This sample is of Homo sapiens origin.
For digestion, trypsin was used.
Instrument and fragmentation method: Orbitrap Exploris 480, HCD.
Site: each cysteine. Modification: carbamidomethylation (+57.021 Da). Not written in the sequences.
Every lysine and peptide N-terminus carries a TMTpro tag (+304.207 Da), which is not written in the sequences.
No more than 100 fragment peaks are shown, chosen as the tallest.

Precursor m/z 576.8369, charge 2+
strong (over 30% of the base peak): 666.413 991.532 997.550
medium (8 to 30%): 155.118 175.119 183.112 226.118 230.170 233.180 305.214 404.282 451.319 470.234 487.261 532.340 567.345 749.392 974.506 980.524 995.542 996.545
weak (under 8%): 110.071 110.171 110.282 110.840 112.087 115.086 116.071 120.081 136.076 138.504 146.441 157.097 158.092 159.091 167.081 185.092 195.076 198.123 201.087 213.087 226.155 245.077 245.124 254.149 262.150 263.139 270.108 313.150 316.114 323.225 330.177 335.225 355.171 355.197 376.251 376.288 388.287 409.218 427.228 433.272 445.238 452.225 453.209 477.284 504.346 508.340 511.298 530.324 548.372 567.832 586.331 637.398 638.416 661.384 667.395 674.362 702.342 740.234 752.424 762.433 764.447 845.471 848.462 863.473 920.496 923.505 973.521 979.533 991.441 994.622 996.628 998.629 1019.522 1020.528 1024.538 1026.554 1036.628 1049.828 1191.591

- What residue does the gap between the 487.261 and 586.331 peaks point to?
  Subtraction gives 99.070, which matches the residue mass of valine (V) (99.068).

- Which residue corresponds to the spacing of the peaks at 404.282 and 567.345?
  A gap of 163.063 fits tyrosine (Y), residue mass 163.063.

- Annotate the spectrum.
  175.119 is y1; 262.150 is y2; 487.261 is y4; 586.331 is y5; 749.392 is y6; 404.282 is b1; 567.345 is b2; 666.413 is b3; 158.092 is y1-NH3; 245.124 is y2-NH3; 470.234 is y4-NH3; 376.288 is a1; 638.416 is a3; 567.832 is precursor-H2O++; 313.150 is PQS internal; 112.087 is immonium R-NH3; 136.076 is immonium Y; 305.214 is whole tag

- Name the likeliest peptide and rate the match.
  VYVPQSR
How sure: probable, 90%

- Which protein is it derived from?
  Complement factor H-related protein 3 (CFHR3, Q02985), residues 228 to 234 (not unique: other genes encoding it, 1).